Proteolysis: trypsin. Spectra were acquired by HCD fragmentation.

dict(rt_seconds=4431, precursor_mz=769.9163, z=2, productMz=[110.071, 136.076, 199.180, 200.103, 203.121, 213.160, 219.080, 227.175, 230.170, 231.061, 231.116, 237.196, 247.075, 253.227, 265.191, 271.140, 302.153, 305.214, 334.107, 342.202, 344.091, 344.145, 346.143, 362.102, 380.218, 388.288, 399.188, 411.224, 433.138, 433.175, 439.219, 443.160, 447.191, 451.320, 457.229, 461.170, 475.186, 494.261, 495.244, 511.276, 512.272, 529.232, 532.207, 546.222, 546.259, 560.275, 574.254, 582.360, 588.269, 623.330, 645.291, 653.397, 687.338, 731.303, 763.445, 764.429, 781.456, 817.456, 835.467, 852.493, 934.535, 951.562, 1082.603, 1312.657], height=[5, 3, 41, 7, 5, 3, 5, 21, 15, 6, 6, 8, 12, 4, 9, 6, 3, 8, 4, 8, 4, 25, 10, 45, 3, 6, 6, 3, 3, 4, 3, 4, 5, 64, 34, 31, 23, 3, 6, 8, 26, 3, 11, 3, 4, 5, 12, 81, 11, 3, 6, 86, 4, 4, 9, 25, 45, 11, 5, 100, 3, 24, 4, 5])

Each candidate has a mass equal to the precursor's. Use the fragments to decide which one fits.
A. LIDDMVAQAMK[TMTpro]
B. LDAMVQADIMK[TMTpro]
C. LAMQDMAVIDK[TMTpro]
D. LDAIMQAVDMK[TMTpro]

Candidate A.

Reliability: 99%
Fragment ions:
199.180: a(2)
200.103: internal AQ
203.121: internal MV-CO
219.080: internal DM-CO
227.175: b(2)
231.061: internal DD
231.116: internal MV
247.075: internal DM
271.140: internal AQA
302.153: internal MVA
305.214: cleaved tag
342.202: b(3)
344.145: internal IDD
346.143: internal DMV
362.102: internal DDM
439.219: b(4)-H2O
451.320: y(1)
457.229: b(4)
461.170: internal DDMV
475.186: internal IDDM
560.275: a(5)
582.360: y(2)
588.269: b(5)
653.397: y(3)
687.338: b(6)
763.445: y(4)-H2O
764.429: y(4)-NH3
781.456: y(4)
835.467: y(5)-NH3
852.493: y(5)
934.535: y(6)-NH3
951.562: y(6)
1082.603: y(7)
1312.657: y(9)